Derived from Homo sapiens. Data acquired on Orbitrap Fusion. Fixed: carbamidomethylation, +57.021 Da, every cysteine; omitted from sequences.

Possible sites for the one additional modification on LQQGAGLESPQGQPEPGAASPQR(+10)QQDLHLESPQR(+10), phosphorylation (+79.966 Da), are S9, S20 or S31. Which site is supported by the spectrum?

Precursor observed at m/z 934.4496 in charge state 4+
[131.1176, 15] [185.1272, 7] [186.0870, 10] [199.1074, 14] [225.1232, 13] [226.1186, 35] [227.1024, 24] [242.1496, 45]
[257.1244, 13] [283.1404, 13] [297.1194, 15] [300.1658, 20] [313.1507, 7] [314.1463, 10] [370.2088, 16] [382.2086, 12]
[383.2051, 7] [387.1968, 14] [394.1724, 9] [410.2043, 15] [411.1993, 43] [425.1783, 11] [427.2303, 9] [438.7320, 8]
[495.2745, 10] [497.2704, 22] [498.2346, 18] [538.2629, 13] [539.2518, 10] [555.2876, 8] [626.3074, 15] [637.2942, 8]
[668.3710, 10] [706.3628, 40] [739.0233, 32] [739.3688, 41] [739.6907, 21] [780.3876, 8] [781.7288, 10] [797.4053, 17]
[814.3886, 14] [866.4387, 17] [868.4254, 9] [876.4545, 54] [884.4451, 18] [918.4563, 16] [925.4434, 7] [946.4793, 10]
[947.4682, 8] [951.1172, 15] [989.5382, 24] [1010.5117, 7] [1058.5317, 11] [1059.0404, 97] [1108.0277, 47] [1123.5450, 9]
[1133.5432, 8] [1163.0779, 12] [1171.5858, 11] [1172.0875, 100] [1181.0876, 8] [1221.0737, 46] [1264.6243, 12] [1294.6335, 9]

The modified residue is S20: LQQGAGLESPQGQPEPGAAS(ph)PQR(+10)QQDLHLESPQR(+10). A modification at S20 accounts for y19+++ at 739.0233, y19++ at 1108.0277 and y21++ at 1221.0737, whereas one at S9 does not. ion(s): y4 at 497.2704, y7 at 876.4545 and y8 at 989.5382 | fits: S20 | does not fit: S31.

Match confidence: 99%
Peak labels: 185.1272 (y1) | 497.2704 (y4) | 626.3074 (y5) | 876.4545 (y7) | 438.7320 (y7++) | 989.5382 (y8) | 495.2745 (y8++) | 1108.0277 (y19++) | 739.0233 (y19+++) | 1221.0737 (y21++) | 814.3886 (y21+++) | 951.1172 (y25+++) | 242.1496 (b2) | 370.2088 (b3) | 427.2303 (b4) | 555.2876 (b6) | 668.3710 (b7) | 884.4451 (b9) | 1294.6335 (b13) | 946.4793 (y16-H3PO4++) | 1010.5117 (y18-H3PO4++) | 1059.0404 (y19-H3PO4++) | 1172.0875 (y21-H3PO4++) | 1264.6243 (y23-H3PO4++) | 225.1232 (b2-NH3) | 410.2043 (b4-NH3) | 538.2629 (b6-NH3) | 780.3876 (b8-NH3) | 866.4387 (b9-H2O) | 186.0870 (internal-QG) | 199.1074 (internal-PE-CO) | 226.1186 (internal-PQ) | 227.1024 (internal-PE) | 257.1244 (internal-QQ) | 283.1404 (internal-PQG) | 313.1507 (internal-SPQ) | 314.1463 (internal-QQG) | 411.1993 (internal-PQGQ) | 637.2942 (internal-PQGQPE) | 739.3688 (y19+++ iso1) | 739.6907 (y19+++ iso2)